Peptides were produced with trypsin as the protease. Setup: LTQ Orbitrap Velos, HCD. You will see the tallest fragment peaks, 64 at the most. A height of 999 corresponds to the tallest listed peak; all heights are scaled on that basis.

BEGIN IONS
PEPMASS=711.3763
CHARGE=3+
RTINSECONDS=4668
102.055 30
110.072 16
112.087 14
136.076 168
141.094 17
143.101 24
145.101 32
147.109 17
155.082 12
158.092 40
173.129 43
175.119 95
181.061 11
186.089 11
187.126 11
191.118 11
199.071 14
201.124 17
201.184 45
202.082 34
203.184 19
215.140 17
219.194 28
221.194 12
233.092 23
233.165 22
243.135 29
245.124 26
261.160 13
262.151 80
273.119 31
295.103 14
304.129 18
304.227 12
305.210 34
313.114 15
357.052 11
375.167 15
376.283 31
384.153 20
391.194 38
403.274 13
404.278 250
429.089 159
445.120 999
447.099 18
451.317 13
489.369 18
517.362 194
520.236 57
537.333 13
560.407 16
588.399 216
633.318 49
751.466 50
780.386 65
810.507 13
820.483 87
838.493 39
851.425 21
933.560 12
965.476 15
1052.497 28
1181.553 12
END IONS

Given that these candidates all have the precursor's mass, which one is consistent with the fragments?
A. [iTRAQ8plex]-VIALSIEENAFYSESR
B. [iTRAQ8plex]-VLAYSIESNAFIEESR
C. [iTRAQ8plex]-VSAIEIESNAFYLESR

B, that is, [iTRAQ8plex]-VLAYSIESNAFIEESR. For the b and y ions, the match counts are 6 for A, 15 for B and 4 for C.

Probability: 0.99
Fragment assignments: 102.055 is immonium E; 112.087 is immonium R-NH3; 136.076 is immonium Y; 158.092 is y(1)-NH3; 173.129 is internal SI-CO; 175.119 is y(1); 186.089 is internal NA; 201.124 is internal SI; 202.082 is internal SN; 215.140 is internal IE-CO; 233.165 is internal FI-CO; 243.135 is internal IE; 245.124 is y(2)-NH3; 261.160 is internal FI; 262.151 is y(2); 273.119 is internal SNA; 305.210 is tag ion; 376.283 is a(1); 391.194 is y(3); 404.278 is b(1); 489.369 is a(2); 517.362 is b(2); 520.236 is y(4); 560.407 is a(3); 588.399 is b(3); 633.318 is y(5); 751.466 is b(4); 780.386 is y(6); 810.507 is a(5); 820.483 is b(5)-H2O; 838.493 is b(5); 851.425 is y(7); 933.560 is b(6)-H2O; 965.476 is y(8); 1052.497 is y(9); 1181.553 is y(10)